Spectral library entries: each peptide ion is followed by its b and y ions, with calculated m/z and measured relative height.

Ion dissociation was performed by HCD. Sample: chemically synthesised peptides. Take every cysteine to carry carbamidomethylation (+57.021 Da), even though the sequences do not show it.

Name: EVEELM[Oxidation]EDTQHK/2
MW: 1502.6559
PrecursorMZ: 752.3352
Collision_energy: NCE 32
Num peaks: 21
147.1128 22 y1
229.1183 56 b2
284.1717 55 y2
358.1609 34 b3
412.2303 11 y3
452.6951 14 y7^2
487.2035 29 b4
509.2371 26 y8^2
513.2780 44 y4
573.7584 11 y9^2
600.2875 11 b5
628.3049 41 y5
638.2797 37 y10^2
687.8139 9 y11^2
757.3475 77 y6
876.3655 2 b7
904.3829 100 y7
991.3925 2 b8
1017.4670 60 y8
1146.5095 35 y9
1275.5521 42 y10

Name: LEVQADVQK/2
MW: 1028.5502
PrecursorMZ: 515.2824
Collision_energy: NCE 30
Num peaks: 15
147.1128 33 y1
243.1339 100 b2
275.1714 11 y2
342.2024 8 b3
344.6848 2 y6^2
374.2398 14 y3
394.2191 15 y7^2
470.2609 2 b4
489.2667 11 y4
541.2980 1 b5
560.3038 45 y5
656.3250 2 b6
688.3624 44 y6
787.4308 80 y7
916.4734 18 y8

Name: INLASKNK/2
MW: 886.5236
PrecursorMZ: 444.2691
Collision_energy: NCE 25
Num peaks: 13
147.1128 18 y1
228.1343 92 b2
261.1557 9 y2
330.7056 8 y6^2
341.2183 22 b3
387.7271 49 y7^2
389.2507 5 y3
412.2554 5 b4
476.2827 27 y4
547.3198 70 y5
660.4039 100 y6
741.4254 4 b7
774.4468 53 y7

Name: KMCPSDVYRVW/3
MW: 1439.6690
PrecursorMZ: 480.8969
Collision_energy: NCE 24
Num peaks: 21
205.0972 23 y1
260.1427 3 b2
302.6327 7 b5^2
304.1656 3 y2
312.1686 8 y4^2
360.1462 4 b6^2
361.7029 11 y5^2
409.6804 1 b7^2
420.1734 24 b3
460.2667 18 y3
511.2587 6 y8^2
569.2626 6 b9^2
591.2740 1 y9^2
604.2582 6 b5
618.7968 13 b10^2
623.3300 100 y4
719.2851 65 b6
722.3984 16 y5
818.3535 6 b7
837.4254 14 y6
924.4574 1 y7

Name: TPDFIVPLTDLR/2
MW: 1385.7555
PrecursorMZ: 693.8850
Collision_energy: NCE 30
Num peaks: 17
175.1190 2 y1
199.1077 8 b2
288.2030 31 y2
314.1347 23 b3
357.7109 2 y6^2
461.2031 29 b4
504.2776 2 y4
574.2871 23 b5
617.3617 2 y5
643.3611 7 y11^2
673.3555 13 b6
714.4145 100 y6
813.4828 52 y7
926.5670 27 y8
1073.6354 11 y9
1099.5670 1 b10
1188.6624 13 y10